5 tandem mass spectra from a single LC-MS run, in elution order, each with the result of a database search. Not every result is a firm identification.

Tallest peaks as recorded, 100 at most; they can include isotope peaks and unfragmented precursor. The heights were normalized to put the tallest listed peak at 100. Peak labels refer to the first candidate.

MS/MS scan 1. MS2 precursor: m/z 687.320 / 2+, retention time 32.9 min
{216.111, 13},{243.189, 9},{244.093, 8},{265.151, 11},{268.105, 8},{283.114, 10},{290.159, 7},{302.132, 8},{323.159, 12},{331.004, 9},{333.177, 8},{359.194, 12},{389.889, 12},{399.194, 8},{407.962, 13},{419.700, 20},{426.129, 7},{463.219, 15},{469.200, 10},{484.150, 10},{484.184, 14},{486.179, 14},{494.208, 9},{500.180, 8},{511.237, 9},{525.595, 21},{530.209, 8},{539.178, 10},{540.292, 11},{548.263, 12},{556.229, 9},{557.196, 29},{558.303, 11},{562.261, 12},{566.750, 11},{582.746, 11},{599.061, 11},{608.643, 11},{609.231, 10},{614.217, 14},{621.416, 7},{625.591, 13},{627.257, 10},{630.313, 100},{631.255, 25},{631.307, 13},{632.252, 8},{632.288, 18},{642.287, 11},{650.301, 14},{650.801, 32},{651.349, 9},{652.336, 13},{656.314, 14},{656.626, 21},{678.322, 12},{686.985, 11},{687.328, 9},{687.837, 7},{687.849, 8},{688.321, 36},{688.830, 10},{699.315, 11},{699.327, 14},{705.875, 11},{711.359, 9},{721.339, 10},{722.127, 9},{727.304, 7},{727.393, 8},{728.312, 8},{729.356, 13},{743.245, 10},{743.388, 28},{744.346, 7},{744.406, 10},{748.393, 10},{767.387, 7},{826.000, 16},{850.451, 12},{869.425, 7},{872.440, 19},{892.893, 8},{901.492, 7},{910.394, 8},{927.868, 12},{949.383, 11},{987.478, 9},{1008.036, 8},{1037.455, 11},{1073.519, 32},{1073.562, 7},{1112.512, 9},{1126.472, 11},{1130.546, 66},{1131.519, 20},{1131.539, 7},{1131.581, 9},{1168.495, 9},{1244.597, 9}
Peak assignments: -
Possible identities: no reliable match
Precursor neutral mass: 1372.625 Da

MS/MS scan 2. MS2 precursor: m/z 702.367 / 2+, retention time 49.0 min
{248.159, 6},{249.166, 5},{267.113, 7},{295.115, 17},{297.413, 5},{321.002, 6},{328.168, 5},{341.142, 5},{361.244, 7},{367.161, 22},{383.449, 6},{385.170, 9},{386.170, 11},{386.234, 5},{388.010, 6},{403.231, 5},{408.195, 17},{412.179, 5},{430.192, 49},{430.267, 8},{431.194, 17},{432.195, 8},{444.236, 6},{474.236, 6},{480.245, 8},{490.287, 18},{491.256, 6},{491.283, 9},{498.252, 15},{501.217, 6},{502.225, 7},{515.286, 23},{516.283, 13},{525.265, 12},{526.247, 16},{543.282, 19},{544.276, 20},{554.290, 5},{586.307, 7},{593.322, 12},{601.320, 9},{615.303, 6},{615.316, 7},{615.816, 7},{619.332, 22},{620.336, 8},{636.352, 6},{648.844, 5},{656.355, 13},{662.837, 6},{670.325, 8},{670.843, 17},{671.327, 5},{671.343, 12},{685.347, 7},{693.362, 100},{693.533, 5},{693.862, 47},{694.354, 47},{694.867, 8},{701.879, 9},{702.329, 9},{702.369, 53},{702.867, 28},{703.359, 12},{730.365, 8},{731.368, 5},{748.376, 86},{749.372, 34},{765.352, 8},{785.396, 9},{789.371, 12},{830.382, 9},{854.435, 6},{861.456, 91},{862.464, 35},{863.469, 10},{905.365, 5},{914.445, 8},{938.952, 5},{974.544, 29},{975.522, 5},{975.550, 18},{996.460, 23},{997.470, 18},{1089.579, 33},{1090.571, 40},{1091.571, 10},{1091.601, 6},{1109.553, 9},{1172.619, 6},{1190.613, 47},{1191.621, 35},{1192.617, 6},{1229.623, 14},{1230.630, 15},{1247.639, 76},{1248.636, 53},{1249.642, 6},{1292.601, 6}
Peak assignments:
ion	m/z
y2 +TK	248.159
y3 +I	361.244
y4 +E	490.287
y5 +E	619.332
y6 +E	748.376
y7 +L	861.456
y8 +L	974.544
y9 +D	1089.579
y10 +T	1190.613
y11 +G	1247.639
b4	430.192
b5 +L	543.282
b6 +L	656.355
b7 +E	785.396
b8 +E	914.445
y5-H2O	601.320
y6-H2O	730.365
y10-H2O	1172.619
y11-H2O	1229.623
y11-NH3	1230.630
y11-H2O++	615.316
b4-H2O	412.179
b5-H2O	525.265
precursor-H2O++	693.362
precursor++	702.369
LEEE internal	501.217
b4 isotope	431.194
b4 2nd isotope	432.195
y11-H2O++ isotope	615.816
y5 isotope	620.336
precursor-H2O++ isotope	693.862
precursor++ isotope	702.867
y6-H2O isotope	731.368
y6 isotope	749.372
y7 isotope	862.464
y7 2nd isotope	863.469
y8 isotope	975.550
y10 isotope	1191.621
y10 2nd isotope	1192.617
y11 isotope	1248.636
y11 2nd isotope	1249.642
Possible identities: {"[Carbamidomethyl]-VGTDLLEEEITK": "80%"}
Precursor neutral mass: 1402.719 Da

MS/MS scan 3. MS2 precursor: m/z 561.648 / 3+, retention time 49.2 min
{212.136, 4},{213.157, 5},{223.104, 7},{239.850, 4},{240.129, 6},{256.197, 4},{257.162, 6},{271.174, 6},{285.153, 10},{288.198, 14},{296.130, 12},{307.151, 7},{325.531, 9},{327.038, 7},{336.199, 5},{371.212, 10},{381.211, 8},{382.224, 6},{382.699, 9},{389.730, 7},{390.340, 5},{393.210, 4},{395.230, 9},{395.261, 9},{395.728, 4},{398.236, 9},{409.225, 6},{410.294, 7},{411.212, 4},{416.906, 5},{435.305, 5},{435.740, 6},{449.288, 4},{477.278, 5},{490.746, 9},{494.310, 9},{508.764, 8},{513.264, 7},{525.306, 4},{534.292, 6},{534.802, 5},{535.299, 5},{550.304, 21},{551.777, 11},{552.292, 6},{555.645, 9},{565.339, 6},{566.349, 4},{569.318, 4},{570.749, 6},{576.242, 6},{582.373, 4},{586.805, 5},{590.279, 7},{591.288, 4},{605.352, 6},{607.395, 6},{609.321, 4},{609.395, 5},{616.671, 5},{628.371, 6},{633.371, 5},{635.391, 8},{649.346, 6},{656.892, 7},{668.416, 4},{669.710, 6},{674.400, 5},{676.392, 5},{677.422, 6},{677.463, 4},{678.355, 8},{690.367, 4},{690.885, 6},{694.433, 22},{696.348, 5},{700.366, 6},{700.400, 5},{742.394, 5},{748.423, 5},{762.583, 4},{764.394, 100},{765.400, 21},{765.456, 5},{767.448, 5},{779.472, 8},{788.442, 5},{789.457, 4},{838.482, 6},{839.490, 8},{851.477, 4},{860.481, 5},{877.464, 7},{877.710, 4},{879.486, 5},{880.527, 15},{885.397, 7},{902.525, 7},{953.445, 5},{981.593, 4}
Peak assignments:
ion	m/z
y2 +LR	288.198
y6	764.394
y6++	382.699
y7 +L	877.464
y10++ +ASH	586.805
b2 +[Carbamidomethyl]-QV	285.153
b3 +L	398.236
y2-NH3	271.174
y12-H2O++	690.885
b3-NH3	381.211
b5-NH3	565.339
b7-H2O	788.442
b8-NH3	902.525
a2	257.162
precursor-H2O+++	555.645
PSYEL internal	590.279
y6 isotope	765.400
Possible identities: {"[Carbamidomethyl]-QVLIASHLPSYELR": "40%"}
Precursor neutral mass: 1681.922 Da

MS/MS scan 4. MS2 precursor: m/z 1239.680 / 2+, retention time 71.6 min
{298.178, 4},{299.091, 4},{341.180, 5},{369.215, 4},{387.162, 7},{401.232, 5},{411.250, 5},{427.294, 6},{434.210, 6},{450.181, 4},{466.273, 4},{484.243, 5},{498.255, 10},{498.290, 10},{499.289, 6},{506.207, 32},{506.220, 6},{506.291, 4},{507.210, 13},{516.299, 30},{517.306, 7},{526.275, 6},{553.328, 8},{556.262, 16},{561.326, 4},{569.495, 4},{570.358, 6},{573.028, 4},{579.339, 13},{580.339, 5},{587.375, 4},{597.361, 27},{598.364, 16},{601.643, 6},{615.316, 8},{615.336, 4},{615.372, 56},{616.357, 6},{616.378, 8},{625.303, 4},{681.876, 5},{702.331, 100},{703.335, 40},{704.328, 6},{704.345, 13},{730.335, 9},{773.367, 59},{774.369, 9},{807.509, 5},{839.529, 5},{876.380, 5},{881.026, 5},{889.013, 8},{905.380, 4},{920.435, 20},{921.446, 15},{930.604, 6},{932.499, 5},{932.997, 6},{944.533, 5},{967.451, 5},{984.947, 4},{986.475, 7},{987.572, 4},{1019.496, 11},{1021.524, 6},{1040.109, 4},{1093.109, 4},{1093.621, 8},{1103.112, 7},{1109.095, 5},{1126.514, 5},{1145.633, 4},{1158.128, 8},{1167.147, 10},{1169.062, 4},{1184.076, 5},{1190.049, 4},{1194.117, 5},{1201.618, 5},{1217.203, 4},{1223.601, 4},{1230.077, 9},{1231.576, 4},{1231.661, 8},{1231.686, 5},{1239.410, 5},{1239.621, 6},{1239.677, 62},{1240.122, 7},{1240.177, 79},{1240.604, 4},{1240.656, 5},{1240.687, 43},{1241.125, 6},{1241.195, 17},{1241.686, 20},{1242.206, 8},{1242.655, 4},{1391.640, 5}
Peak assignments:
ion	m/z
y4	506.207
y6 +PV	702.331
y7 +A	773.367
y8 +F	920.435
y9 +V	1019.496
y17++	932.499
y21++	1145.633
b5	516.299
b6 +V	615.372
b17++	889.013
b5-H2O	498.290
b6-H2O	597.361
b8-H2O	807.509
b21-H2O++	1093.109
a6	587.375
precursor++	1239.677
PVT internal	298.178
APVT internal	369.215
LTLV internal	427.294
PVTEE internal	556.262
b5-H2O isotope	499.289
y4 isotope	507.210
b5 isotope	517.306
b6-H2O isotope	598.364
b6 isotope	616.378
y6 isotope	703.335
y6 2nd isotope	704.345
y7 isotope	774.369
y8 isotope	921.446
y17++ isotope	932.997
precursor++ isotope	1240.177
precursor++ 2nd isotope	1240.687
precursor++ 3rd isotope	1241.195
Possible identities: {"STLTLVPLLGVHEVVFAPVTEEQ": "90%"}
Modifications: none; Formula: C114H184N26O35; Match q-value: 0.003; Taxon: Homo sapiens; Precursor neutral mass: 2477.345 Da; Cleavage: one end was not made by the enzyme

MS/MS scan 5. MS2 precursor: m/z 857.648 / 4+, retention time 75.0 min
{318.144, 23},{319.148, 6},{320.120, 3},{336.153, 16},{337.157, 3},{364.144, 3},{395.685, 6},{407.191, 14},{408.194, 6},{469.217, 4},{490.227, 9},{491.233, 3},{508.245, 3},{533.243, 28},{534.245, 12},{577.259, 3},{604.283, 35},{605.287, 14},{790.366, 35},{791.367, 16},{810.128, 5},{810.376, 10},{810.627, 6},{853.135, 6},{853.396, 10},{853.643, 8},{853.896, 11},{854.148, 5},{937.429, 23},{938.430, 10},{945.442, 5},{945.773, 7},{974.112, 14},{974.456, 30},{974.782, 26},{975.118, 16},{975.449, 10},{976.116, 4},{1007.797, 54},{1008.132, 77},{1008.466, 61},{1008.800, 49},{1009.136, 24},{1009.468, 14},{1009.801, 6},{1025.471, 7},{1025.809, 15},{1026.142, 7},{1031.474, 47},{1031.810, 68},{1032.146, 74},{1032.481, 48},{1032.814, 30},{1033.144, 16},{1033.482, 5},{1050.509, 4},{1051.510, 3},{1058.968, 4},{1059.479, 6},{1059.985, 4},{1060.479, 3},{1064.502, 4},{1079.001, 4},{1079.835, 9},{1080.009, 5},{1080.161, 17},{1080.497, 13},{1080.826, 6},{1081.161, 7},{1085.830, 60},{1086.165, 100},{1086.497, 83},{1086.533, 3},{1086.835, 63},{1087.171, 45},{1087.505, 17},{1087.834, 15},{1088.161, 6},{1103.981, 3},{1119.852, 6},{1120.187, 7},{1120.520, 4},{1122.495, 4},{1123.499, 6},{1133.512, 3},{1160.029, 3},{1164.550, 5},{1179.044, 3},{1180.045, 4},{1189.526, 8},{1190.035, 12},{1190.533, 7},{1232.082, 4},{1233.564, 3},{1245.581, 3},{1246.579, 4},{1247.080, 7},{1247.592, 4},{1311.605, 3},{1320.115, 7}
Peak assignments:
ion	m/z
y4	533.243
y5 +A	604.283
y6 +W	790.366
y6++	395.685
y7 +F	937.429
y7++	469.217
y8 +L	1050.509
y9 +N	1164.550
y10 +F	1311.605
y19++	1122.495
y20++ +L	1179.044
b3 +ATY	336.153
b4 +A	407.191
b5 +T	508.245
b3-H2O	318.144
b5-H2O	490.227
b6-H2O	577.259
precursor-H2O++++	853.135
precursor-NH3++++	853.396
b3-H2O isotope	319.148
b3 isotope	337.157
b4 isotope	408.194
b5-H2O isotope	491.233
y4 isotope	534.245
y5 isotope	605.287
y6 isotope	791.367
precursor-NH3++++ isotope	853.643
precursor-NH3++++ 2nd isotope	853.896
precursor-NH3++++ 3rd isotope	854.148
y7 isotope	938.430
y8 isotope	1051.510
Possible identities: {"ATYATSDFTLLELNNAANPAFNLFWAGWDR, carrying a calcium ion in place of two protons (+37.947 Da) at an undetermined site": "40%"}
Precursor neutral mass: 3426.563 Da

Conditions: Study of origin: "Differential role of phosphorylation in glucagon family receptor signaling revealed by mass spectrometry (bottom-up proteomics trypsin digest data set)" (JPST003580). Derived from Homo sapiens. FreeStyle 293-F lysates; anti-FLAG (or streptavidin) enrichment on AssayMap Bravo; reduction, alkylation, trypsin/Lys-C digest; nanoElute C18 80 min gradient on timsTOF Pro, DDA-PASEF and DIA-PASEF; Mascot search and Skyline quantification. Experimental condition: strain: FreeStyle 293-F; material: cells; treatment: GIP (1-42); dose: 1 µM; time: 10 min. Protease used: trypsin.